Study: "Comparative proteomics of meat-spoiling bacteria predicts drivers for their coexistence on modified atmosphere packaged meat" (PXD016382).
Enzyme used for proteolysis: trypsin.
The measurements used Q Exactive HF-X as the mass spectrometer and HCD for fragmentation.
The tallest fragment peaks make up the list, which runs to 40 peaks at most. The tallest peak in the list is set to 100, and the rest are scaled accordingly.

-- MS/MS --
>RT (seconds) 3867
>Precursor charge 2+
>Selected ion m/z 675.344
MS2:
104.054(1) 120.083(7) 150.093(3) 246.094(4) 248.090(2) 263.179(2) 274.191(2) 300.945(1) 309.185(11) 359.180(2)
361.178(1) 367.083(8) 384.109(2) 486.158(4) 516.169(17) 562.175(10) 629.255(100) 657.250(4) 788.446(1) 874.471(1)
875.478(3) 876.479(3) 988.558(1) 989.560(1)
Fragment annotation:
- 104.054: imm(M)
Sequences that fit:
* EDLEMLLEMVK | 0.60
Neutral mass: 1348.673 Da